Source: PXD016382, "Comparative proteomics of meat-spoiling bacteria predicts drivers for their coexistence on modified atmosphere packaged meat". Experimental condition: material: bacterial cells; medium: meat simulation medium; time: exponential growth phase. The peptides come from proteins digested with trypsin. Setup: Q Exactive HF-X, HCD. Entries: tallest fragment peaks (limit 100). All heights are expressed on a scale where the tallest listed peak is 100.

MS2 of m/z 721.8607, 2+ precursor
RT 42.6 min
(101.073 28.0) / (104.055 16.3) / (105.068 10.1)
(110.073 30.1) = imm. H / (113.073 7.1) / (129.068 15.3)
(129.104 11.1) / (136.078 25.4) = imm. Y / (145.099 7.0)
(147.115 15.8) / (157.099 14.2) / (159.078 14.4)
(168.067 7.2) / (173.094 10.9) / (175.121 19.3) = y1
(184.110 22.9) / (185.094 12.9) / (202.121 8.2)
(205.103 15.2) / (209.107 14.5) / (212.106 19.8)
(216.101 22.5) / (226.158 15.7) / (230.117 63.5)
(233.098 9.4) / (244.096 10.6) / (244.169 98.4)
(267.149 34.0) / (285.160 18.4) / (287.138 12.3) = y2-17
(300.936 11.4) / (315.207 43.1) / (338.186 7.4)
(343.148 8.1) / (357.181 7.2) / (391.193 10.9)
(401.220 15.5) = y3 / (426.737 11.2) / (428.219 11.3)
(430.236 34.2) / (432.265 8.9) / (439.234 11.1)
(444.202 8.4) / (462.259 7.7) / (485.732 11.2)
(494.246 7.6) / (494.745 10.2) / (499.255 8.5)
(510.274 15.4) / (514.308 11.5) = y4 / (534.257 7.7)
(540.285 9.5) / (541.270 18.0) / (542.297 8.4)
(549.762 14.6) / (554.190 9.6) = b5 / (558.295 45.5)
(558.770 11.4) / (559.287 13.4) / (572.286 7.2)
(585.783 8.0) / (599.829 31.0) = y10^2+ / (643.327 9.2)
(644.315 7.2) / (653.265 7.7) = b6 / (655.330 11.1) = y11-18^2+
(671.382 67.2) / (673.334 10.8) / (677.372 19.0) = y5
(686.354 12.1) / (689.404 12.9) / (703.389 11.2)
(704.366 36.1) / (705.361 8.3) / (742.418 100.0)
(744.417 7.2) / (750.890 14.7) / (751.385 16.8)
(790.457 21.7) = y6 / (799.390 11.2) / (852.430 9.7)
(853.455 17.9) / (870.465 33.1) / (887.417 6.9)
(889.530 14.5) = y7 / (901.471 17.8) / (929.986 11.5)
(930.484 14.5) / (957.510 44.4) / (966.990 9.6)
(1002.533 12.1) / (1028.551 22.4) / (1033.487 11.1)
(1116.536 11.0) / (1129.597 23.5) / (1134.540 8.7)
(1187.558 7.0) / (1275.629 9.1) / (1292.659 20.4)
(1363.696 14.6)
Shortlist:
1) DEN[Deamidated]GHVIYLPER: 0.90
Modifications: deamidation on N3
Theoretical neutral mass: 1441.6838 Da
Precursor mass error: +16.0 ppm
Matched intensity: 13%
Stretches of unproven order: D1-E2, N3-H5, P10-E11